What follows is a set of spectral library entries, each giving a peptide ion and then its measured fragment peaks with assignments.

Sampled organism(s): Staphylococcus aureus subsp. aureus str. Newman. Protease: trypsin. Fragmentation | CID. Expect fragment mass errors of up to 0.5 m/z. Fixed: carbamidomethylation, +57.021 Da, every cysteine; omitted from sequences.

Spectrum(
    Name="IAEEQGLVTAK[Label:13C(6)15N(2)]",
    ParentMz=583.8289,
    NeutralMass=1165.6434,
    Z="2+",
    ms2={185.10: (0.11, "b2+"), 226.21: (0.06, "y2+"), 241.14: 0.06, 314.14: (0.15, "b3+"), 327.31: (0.46, "y3+"), 369.14: 0.06, 416.32: 0.06, 425.44: (0.07, "b4-H2O+"), 426.34: (0.55, "y4+"), 443.17: (0.17, "b4+"), 444.09: 0.24, 469.69: 0.22, 470.40: 0.10, 482.65: 0.12, 491.82: (0.23, "y9++"), 509.61: 0.08, 511.35: 0.07, 515.37: 0.06, 518.54: 0.06, 525.76: 0.06, 527.39: (0.20, "y10++"), 537.58: 0.08, 538.45: 0.06, 539.39: (0.29, "y5+"), 543.57: 0.06, 553.51: (0.07, "b5-H2O+"), 554.37: 0.06, 561.69: 0.08, 565.60: 0.42, 566.48: 0.20, 567.40: 0.07, 571.44: (0.29, "b5+"), 574.66: (0.89, "parent-H2O++"), 575.51: 0.19, 595.48: 0.11, 596.50: (0.62, "y6+"), 610.39: (0.06, "b6-H2O+"), 628.35: (0.07, "b6+"), 644.50: 0.05, 650.49: 0.08, 651.48: 0.08, 654.52: 0.10, 707.61: 0.10, 715.57: 0.06, 723.59: (0.15, "b7-H2O+"), 724.53: (0.58, "y7+"), 741.41: (0.15, "b7+"), 749.63: 0.05, 750.55: 0.10, 801.64: 0.12, 802.62: 0.06, 809.68: 0.06, 840.58: (0.36, "b8+"), 852.67: 0.07, 853.64: (0.58, "y8+"), 923.88: 0.06, 938.72: 0.10, 941.66: (0.07, "b9+"), 964.73: (0.06, "y9-H2O+"), 965.60: (0.08, "y9-NH3+"), 981.76: 0.10, 982.67: (1.00, "y9+"), 1012.78: (0.06, "b10+"), 1053.81: (0.34, "y10+")}
)
How sure: 0.99

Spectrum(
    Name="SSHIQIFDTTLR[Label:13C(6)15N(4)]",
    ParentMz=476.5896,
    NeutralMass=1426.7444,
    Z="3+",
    ms2={250.76: 0.06, 263.21: 0.06, 290.35: 0.04, 298.30: (0.06, "y2+"), 299.22: 0.04, 308.20: 0.04, 311.29: 0.05, 319.67: 0.20, 325.17: 0.04, 333.69: (0.22, "b6++"), 350.68: 0.06, 371.65: 0.04, 372.69: 0.26, 381.73: (0.25, "y6++"), 383.96: 0.04, 384.84: 0.14, 389.89: 0.04, 393.28: 0.66, 398.52: (0.27, "b7-H2O++"), 399.30: 0.14, 407.25: (0.74, "b7++ or b4-H2O+"), 408.43: 0.04, 412.66: 0.05, 429.11: 0.04, 431.64: 0.04, 434.40: 0.04, 438.29: 0.06, 448.21: 0.08, 450.84: 0.04, 455.93: 0.07, 458.12: 0.12, 458.80: 0.05, 459.42: 0.05, 460.39: 0.05, 461.60: 0.04, 464.68: (1.00, "b8++"), 465.81: 0.04, 467.34: 0.22, 499.40: 0.05, 500.42: (0.31, "y4+"), 506.52: 0.04, 515.36: (0.14, "b9++"), 548.74: 0.06, 553.37: (0.24, "b5+"), 554.52: (0.05, "b5+ isotope"), 557.00: 0.06, 559.54: 0.04, 581.88: 0.04, 584.06: 0.15, 585.21: 0.05, 591.63: 0.07, 597.36: 0.34, 614.46: 0.12, 615.44: (0.93, "y5+"), 639.77: 0.08, 648.15: 0.16, 649.13: 0.04, 666.49: (0.52, "b6+"), 667.61: (0.04, "b6+ isotope"), 700.52: 0.12, 715.72: 0.04, 744.41: 0.21, 762.57: (0.19, "y6+"), 813.61: (0.09, "b7+")}
)
How sure: 0.99

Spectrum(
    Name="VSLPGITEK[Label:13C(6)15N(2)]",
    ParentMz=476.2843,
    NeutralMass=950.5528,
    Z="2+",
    ms2={159.14: 0.02, 187.09: (0.05, "b2+"), 237.15: 0.03, 255.17: 0.01, 282.13: (0.24, "b3-H2O+"), 300.22: (0.02, "b3+"), 326.70: 0.03, 354.86: 0.03, 361.29: 0.02, 376.35: 0.01, 383.21: (0.27, "y7++"), 384.19: 0.01, 385.29: 0.02, 397.40: 0.01, 407.58: 0.02, 432.40: 0.02, 437.72: 0.01, 439.96: 0.02, 441.18: 0.01, 448.21: 0.02, 453.89: 0.06, 455.14: 0.01, 458.18: 0.06, 459.17: 0.04, 460.91: 0.03, 461.98: 0.02, 463.79: 0.03, 464.67: 0.03, 467.11: (0.28, "parent-H2O++"), 467.87: 0.03, 498.42: 0.01, 521.73: 0.04, 538.48: 0.01, 542.10: 0.02, 547.69: 0.02, 555.43: (0.03, "y5+"), 558.82: 0.03, 567.60: (0.03, "b6+"), 570.06: 0.02, 578.66: 0.02, 582.15: 0.01, 585.45: 0.03, 587.60: 0.01, 591.24: 0.02, 596.78: 0.02, 611.59: 0.01, 612.41: 0.01, 613.47: 0.02, 614.43: 0.01, 620.58: 0.05, 627.79: 0.02, 651.50: (0.09, "b7-NH3+"), 652.46: (1.00, "y6+"), 663.87: 0.04, 664.51: 0.03, 668.80: 0.02, 684.40: 0.02, 690.48: 0.01, 708.58: 0.03, 735.48: 0.01, 764.61: 0.03, 765.54: (0.27, "y7+"), 852.64: (0.11, "y8+"), 862.44: 0.01}
)
How sure: 0.99

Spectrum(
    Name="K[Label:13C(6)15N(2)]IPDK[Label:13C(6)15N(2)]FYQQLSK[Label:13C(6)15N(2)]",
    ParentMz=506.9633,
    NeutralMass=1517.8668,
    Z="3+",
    ms2={204.23: 0.01, 205.12: 0.01, 232.16: 0.02, 250.27: 0.01, 421.54: 0.03, 424.05: 0.01, 458.01: 0.01, 461.42: 0.02, 462.50: 0.02, 469.42: 0.01, 471.71: 0.03, 479.32: 0.01, 479.98: 0.01, 483.20: 0.02, 486.23: 0.02, 488.81: 0.04, 489.41: 0.09, 490.37: 0.02, 492.14: 0.01, 495.13: 0.05, 496.44: 0.01, 498.02: 0.08, 498.98: 0.01, 529.56: 0.02, 543.53: 0.01, 587.13: 0.01, 598.52: 0.01, 611.40: 0.01, 612.54: 0.01, 613.70: 0.02, 614.49: 0.01, 617.69: 0.02, 618.80: 0.03, 619.99: 0.03, 626.65: 0.05, 630.37: 0.02, 635.56: (1.00, "y10++"), 636.47: 0.05, 638.08: 0.01, 639.14: 0.03, 644.19: 0.01, 651.38: 0.01, 652.40: 0.01, 683.15: 0.03, 692.12: (0.20, "y11++"), 697.49: 0.01, 742.52: 0.01, 743.45: 0.02, 774.52: 0.02, 921.56: 0.01}
)
How sure: 0.99

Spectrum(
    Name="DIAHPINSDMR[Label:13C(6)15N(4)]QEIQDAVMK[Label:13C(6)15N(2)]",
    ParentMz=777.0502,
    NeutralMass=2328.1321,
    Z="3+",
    ms2={286.19: 0.01, 409.24: (0.03, "a4+"), 437.27: (0.06, "b4+"), 456.39: 0.03, 631.30: 0.02, 632.13: 0.02, 656.18: 0.01, 671.49: 0.06, 675.62: 0.01, 677.54: (0.09, "y17+++"), 682.60: 0.01, 683.92: (0.43, "y11++"), 692.61: 0.02, 700.89: 0.05, 701.55: 0.03, 704.90: 0.02, 710.60: 0.01, 719.35: 0.02, 738.86: (0.06, "y19+++"), 741.20: 0.02, 742.38: 0.02, 745.44: 0.01, 746.52: 0.02, 750.72: 0.04, 754.22: 0.01, 755.34: 0.04, 758.59: 0.05, 759.62: (0.06, "b13++"), 760.81: 0.01, 761.66: 0.01, 765.16: 0.06, 767.73: 0.03, 804.57: 0.02, 812.57: 0.01, 815.99: 0.02, 842.21: (0.02, "y14++"), 846.19: 0.03, 879.78: 0.01, 895.61: 0.01, 898.49: (0.02, "y15++"), 911.56: 0.01, 937.80: (0.11, "b16++"), 938.85: 0.03, 947.12: (1.00, "y16++"), 948.09: 0.02, 952.84: 0.01, 953.78: 0.01, 963.60: (0.15, "b9+"), 964.62: (0.05, "b9+ isotope"), 973.31: 0.08, 983.00: 0.03, 985.32: 0.03, 995.96: 0.01, 996.71: 0.02, 1014.65: 0.01, 1015.82: (0.07, "y17++"), 1022.71: (0.11, "b18++"), 1031.86: 0.03, 1051.04: (0.04, "y18++"), 1051.67: 0.02, 1081.74: 0.02, 1088.17: (0.03, "b19++"), 1097.42: 0.02, 1437.87: 0.01}
)
How sure: 0.99

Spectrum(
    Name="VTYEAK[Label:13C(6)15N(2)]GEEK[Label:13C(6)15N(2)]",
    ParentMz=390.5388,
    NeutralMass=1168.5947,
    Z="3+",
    ms2={128.09: 0.03, 137.12: 0.01, 173.15: (0.06, "a2+"), 201.10: (0.07, "b2+"), 266.19: 0.02, 284.22: (0.04, "y2+"), 293.16: 0.01, 322.42: 0.01, 339.29: (0.11, "y6++"), 353.40: 0.03, 361.11: 0.02, 372.32: 0.02, 378.32: 0.01, 379.08: 0.01, 381.13: 0.02, 381.75: 0.03, 433.48: 0.01, 434.70: 0.01, 443.98: (0.02, "b8++"), 470.42: 0.01, 475.23: 0.01, 476.33: 0.01, 476.96: 0.01, 482.37: 0.01, 485.41: (1.00, "y8++"), 486.31: 0.02, 493.14: (0.02, "b4+"), 526.94: (0.03, "y9-H2O++"), 535.93: (0.87, "y9++"), 536.91: 0.01, 540.95: 0.32, 677.52: 0.01, 686.43: 0.02}
)
How sure: 0.99